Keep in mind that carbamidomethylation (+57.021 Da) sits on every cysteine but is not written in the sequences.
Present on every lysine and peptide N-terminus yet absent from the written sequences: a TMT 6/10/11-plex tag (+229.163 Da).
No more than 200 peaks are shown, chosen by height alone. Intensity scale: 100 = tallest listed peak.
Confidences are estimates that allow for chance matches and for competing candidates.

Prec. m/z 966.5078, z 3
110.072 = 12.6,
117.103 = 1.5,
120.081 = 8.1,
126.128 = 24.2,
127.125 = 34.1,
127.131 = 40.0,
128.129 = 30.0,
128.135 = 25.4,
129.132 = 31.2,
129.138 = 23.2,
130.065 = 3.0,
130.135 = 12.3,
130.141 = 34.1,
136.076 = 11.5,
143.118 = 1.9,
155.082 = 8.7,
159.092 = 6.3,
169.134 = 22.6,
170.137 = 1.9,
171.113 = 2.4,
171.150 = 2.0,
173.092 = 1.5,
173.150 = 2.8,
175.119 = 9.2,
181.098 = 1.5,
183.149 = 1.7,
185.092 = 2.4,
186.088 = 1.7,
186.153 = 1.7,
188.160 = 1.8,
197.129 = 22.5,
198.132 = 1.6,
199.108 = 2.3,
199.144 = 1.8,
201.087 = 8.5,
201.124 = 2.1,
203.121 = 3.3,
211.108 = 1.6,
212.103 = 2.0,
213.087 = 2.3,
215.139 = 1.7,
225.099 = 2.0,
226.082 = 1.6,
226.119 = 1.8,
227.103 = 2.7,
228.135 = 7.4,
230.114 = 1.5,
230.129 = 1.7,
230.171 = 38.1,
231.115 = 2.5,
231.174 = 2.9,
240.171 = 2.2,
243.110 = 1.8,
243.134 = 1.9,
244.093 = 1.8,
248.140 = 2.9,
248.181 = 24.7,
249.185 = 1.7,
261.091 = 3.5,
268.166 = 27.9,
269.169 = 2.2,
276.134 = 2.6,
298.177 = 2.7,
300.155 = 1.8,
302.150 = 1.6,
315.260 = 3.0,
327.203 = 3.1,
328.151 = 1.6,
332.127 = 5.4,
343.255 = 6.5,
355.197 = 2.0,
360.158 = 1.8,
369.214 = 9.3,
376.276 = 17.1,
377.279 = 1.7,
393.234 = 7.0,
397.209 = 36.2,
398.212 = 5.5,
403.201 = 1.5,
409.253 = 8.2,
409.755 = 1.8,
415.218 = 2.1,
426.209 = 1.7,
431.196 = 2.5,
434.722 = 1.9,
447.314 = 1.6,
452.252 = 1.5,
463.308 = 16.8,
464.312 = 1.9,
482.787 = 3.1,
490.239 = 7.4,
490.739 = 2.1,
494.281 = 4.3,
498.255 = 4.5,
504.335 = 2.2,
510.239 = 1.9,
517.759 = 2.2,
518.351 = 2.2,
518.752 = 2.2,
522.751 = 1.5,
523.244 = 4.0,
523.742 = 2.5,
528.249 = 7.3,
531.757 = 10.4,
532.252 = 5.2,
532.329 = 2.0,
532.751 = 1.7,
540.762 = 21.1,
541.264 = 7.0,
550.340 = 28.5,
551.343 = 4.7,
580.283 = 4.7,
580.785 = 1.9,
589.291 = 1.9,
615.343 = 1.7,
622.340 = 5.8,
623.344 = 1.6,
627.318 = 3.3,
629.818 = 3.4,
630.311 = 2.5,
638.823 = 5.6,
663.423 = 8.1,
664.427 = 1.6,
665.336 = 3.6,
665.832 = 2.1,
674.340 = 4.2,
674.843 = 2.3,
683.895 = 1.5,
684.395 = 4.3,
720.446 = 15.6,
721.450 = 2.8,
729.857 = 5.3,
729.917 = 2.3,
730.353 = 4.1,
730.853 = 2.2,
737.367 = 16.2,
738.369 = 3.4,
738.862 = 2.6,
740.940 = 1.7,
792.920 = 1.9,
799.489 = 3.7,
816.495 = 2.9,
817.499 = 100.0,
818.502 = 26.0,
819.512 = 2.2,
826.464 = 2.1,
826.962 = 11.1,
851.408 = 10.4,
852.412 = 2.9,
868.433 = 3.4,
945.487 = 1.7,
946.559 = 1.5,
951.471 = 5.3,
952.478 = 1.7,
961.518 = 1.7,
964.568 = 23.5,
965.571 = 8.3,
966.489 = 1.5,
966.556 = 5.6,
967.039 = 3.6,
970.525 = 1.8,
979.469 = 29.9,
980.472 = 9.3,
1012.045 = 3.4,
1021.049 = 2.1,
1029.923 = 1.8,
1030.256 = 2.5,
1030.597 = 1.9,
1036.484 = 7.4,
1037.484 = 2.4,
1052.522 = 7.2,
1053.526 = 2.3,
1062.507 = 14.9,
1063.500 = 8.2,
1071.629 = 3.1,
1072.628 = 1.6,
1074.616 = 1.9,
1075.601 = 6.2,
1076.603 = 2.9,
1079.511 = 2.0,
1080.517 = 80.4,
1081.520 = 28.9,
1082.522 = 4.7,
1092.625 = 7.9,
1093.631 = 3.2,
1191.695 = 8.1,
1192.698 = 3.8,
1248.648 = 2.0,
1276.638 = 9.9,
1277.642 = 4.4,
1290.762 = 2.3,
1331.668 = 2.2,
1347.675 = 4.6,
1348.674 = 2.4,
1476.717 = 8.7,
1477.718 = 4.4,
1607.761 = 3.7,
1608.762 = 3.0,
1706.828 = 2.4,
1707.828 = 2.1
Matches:
1) YTQDNQTPVAEMVVQFPGLSSK, probability 0.99
PTMs: only the fixed ones
Matched intensity: 78%
Bond coverage: 20 of 21
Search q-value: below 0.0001
Protein match: Single-stranded DNA-binding protein (Synpcc7942_0079, Q31S58)
Protein positions: 18-39
Organism: Synechococcus elongatus
Residues whose order the peaks leave open: P8-V9
Matched peaks: 376.276 = y1 +K, 463.308 = y2 +S, 550.340 = y3 +S, 663.423 = y4 +L, 720.446 = y5 +G, 817.499 = y6 +P, 409.253 = y6++, 964.568 = y7 +F, 482.787 = y7++, 1092.625 = y8 +Q, 1191.695 = y9 +V, 1290.762 = y10 +V, 393.234 = b1 +Y, 494.281 = b2 +T, 622.340 = b3 +Q, 737.367 = b4 +D, 851.408 = b5 +N, 979.469 = b6 +Q, 1080.517 = b7 +T, 1276.638 = b9 +PV, 1347.675 = b10 +A, 1476.717 = b11 +E, 1607.761 = b12 +M, 1706.828 = b13 +V, 532.329 = y3-H2O, 799.489 = y6-H2O, 946.559 = y7-H2O, 1074.616 = y8-H2O, 1075.601 = y8-NH3, 1062.507 = b7-H2O, 951.471 = a6, 1052.522 = a7, 1248.648 = a9, 143.118 = int(VA-CO), 155.082 = int(PG), 169.134 = int(PV-CO), 171.113 = int(VA), 171.150 = int(VV-CO), 173.092 = int(AE-CO), 181.098 = int(TP-H2O), 197.129 = int(PV), 199.108 = int(TP), 199.144 = int(VV), 201.087 = int(AE), 201.124 = int(LS), 203.121 = int(MV-CO), 212.103 = int(TQ-H2O), 228.135 = int(VQ), 230.114 = int(TQ), 231.115 = int(MV), 243.110 = int(NQ), 244.093 = int(QD), 248.140 = int(QF-CO), 261.091 = int(EM), 268.166 = int(PVA), 276.134 = int(QF), 298.177 = int(TPV), 300.155 = int(VAE), 302.150 = int(FPG), 327.203 = int(VVQ), 332.127 = int(AEM), 355.197 = int(PGLS), 360.158 = int(EMV), 369.214 = int(TPVA), 397.209 = int(PVAE), 431.196 = int(VAEM), 528.249 = int(PVAEM), 627.318 = int(PVAEMV), 120.081 = Imm-F, 136.076 = Imm-Y, 230.171 = whole tag, 126.128 = reporter ion, 127.125 = reporter ion, 127.131 = reporter ion, 128.129 = reporter ion, 128.135 = reporter ion, 129.132 = reporter ion, 129.138 = reporter ion, 130.135 = reporter ion, 130.141 = reporter ion, 170.137 = int(PV-CO) iso1, 198.132 = int(PV) iso1, 231.174 = whole tag iso1, 269.169 = int(PVA) iso1, 377.279 = y1 iso1, 398.212 = int(PVAE) iso1, 409.755 = y6++ iso1, 464.312 = y2 iso1, 551.343 = y3 iso1, 623.344 = b3 iso1, 664.427 = y4 iso1, 721.450 = y5 iso1, 738.369 = b4 iso1, 818.502 = y6 iso1, 819.512 = y6 iso2, 852.412 = b5 iso1, 952.478 = a6 iso1, 965.571 = y7 iso1, 980.472 = b6 iso1, 1053.526 = a7 iso1, 1076.603 = y8-NH3 iso1, 1081.520 = b7 iso1, 1082.522 = b7 iso2, 1093.631 = y8 iso1, 1192.698 = y9 iso1, 1277.642 = b9 iso1, 1348.674 = b10 iso1, 1477.718 = b11 iso1, 1608.762 = b12 iso1, 1707.828 = b13 iso1

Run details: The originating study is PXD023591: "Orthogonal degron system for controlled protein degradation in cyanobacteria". The biological source of the sample is Synechococcus elongatus PCC 7942 = FACHB-805. Sample details: strain: PCC 7942; method: TMT labelling, nanoLC-MS/MS Q Exactive HF-X, HCD DDA; mixed conditions: uninduced, 2 h induced, 4 h induced degron system (3 replicates each). Digested with trypsin.